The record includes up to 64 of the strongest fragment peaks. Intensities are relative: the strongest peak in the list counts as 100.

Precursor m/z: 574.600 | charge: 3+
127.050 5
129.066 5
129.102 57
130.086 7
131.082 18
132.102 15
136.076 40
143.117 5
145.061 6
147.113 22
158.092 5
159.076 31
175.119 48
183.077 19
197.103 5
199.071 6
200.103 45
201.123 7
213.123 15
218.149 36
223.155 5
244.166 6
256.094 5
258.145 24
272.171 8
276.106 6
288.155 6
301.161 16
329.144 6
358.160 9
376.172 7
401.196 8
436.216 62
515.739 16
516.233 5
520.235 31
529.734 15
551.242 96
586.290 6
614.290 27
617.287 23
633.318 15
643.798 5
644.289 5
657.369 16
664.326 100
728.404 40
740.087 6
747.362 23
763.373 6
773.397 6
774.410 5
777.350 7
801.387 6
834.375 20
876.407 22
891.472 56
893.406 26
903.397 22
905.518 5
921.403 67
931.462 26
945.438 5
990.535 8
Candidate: SGRPSEYGSHLN[Deamidated]SSSR
How sure: 0.99
Intensity explained: 46%
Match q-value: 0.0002
Protein match: Leucine rich repeat (in FLII) interacting protein 1 (Lrrfip1, A0A087WSF5)
Protein positions: 133-148
Observed mass: 1720.778 Da
Order not fixed by the main ion series: S1-G2, P4-E6
Marked peaks: 175.119 (y1), 436.216 (y4), 551.242 (y5), 664.326 (y6), 801.387 (y7), 401.196 (y7++), 945.438 (y9), 145.061 (b2), 301.161 (b3), 614.290 (b6), 777.350 (b7), 834.375 (b8), 921.403 (b9), 529.734 (b10++), 643.798 (b12++), 158.092 (y1-NH3), 127.050 (b2-H2O), 903.397 (b9-H2O), 893.406 (a9), 136.076 (Imm-Y)

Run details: Sample source (organism): Mus musculus. Experimental condition: material: whole brain lysate immunoprecipitate; treatment: anti-Gαo IP, GDP; dose: 100 µM nucleotide; extract: gel plug in-gel tryptic digest. The proteins underwent trypsin digestion. MS/MS on Q Exactive Plus, fragmentation by HCD.